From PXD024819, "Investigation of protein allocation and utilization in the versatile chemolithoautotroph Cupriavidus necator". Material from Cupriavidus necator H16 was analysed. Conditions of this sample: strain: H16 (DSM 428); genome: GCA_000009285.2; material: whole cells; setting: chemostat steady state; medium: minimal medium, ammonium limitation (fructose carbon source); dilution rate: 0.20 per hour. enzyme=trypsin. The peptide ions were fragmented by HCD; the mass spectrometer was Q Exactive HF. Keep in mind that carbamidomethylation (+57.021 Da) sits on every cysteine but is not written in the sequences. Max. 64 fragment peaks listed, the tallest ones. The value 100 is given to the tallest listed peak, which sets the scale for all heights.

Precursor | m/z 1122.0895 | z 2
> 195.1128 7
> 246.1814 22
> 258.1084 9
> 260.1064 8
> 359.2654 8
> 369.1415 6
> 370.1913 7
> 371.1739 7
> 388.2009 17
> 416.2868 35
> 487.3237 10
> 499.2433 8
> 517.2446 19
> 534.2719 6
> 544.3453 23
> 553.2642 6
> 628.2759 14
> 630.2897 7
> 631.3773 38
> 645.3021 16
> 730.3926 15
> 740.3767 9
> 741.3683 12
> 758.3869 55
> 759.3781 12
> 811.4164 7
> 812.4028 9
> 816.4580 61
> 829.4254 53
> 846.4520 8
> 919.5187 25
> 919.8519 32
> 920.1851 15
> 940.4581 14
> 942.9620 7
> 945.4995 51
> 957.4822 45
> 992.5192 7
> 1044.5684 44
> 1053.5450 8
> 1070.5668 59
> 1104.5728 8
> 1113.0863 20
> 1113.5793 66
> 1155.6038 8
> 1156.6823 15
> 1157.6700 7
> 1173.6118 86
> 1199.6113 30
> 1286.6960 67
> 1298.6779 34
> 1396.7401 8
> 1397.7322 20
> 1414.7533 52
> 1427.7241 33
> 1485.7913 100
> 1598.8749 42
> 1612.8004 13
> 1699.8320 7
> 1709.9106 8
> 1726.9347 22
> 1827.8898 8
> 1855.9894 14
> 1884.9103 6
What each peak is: 246.1814: y(2), 359.2654: y(3), 416.2868: y(4), 487.3237: y(5), 544.3453: y(6), 631.3773: y(7), 816.4580: y(9), 945.4995: y(10), 1044.5684: y(11), 1173.6118: y(12), 1286.6960: y(13), 1414.7533: y(14), 1485.7913: y(15), 1598.8749: y(16), 1726.9347: y(17), 1855.9894: y(18), 992.5192: y(19) 2+, 388.2009: b(3), 517.2446: b(4), 645.3021: b(5), 758.3869: b(6), 829.4254: b(7), 957.4822: b(8), 1070.5668: b(9), 1199.6113: b(10), 1298.6779: b(11), 1427.7241: b(12), 1612.8004: b(14), 1699.8320: b(15), 1827.8898: b(17), 1884.9103: b(18), 942.9620: b(18) 2+, 1155.6038: y(12)-H2O, 1396.7401: y(14)-H2O, 1397.7322: y(14)-NH3, 1709.9106: y(17)-NH3, 370.1913: b(3)-H2O, 371.1739: b(3)-NH3, 628.2759: b(5)-NH3, 740.3767: b(6)-H2O, 811.4164: b(7)-H2O, 812.4028: b(7)-NH3, 940.4581: b(8)-NH3, 1053.5450: b(9)-NH3, 730.3926: a(6), 1113.0863: parent-H2O 2+, 1113.5793: parent-NH3 2+, 258.1084: internal QE, 260.1064: internal MQ
Candidates, best first: {"KMQEQLAQIEVEGQSGAGLVK": 0.99}
Chemical formula: C95H163N27O33S; Matched intensity: 88%; Measured neutral mass: 2242.164 Da